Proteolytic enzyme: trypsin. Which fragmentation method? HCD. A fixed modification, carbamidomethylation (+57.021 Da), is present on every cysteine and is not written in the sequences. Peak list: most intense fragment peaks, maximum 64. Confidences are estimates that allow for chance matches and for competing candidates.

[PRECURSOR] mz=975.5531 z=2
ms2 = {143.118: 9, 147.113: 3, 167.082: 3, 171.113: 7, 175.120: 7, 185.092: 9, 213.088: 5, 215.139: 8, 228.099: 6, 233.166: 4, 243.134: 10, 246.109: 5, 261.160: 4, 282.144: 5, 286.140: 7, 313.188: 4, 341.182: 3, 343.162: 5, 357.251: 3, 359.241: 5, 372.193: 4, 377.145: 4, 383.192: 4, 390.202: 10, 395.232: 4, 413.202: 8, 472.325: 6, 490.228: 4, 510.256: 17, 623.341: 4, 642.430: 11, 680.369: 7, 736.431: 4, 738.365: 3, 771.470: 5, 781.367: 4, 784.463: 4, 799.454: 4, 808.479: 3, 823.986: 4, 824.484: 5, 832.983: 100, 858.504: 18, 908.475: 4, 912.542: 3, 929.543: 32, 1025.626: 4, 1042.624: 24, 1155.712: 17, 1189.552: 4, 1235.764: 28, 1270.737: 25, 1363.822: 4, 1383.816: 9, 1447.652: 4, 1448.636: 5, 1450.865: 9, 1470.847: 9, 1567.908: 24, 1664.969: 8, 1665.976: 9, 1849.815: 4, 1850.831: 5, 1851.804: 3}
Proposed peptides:
- GIDPPSLDLLASEGILALR (99%)
Modifications: none
Formula: C87H148N22O28
Theoretical neutral mass: 1949.0833 Da
Error: +4.3 ppm
Cleavages seen: 15 of 18
Neutral mass: 1949.092 Da
Order not fixed by the main ion series: G1-I2, G14-I15, A17-L18
Fragment annotation:
  143.118 a2+
  167.082 int PS-H2O
  171.113 b2+
  175.120 y1+
  185.092 int PS
  213.088 int DP
  282.144 int PPS
  286.140 b3+
  359.241 y3+
  383.192 b4+
  395.232 int PPSL
  413.202 int PSLD
  472.325 y4+
  623.341 int PPSLDL
  642.430 y6+
  680.369 b7+
  771.470 y7+
  784.463 y15++
  823.986 y16-H2O++
  824.484 y16-H2O++ isotope
  832.983 y16++
  858.504 y8+
  908.475 b9+
  929.543 y9+
  1042.624 y10+
  1155.712 y11+
  1270.737 y12+
  1383.816 y13+
  1470.847 y14+
  1567.908 y15+
  1664.969 y16+
  1665.976 y16+ isotope
Likely co-fragmented peptide: SGTIFDNIIITDSVEEAEAHAAETFDK (3+, m/z 975.13): y1+ 147.113, b3+ 246.109, y4+ 510.256, y11+ 1189.552, y17+ 1849.815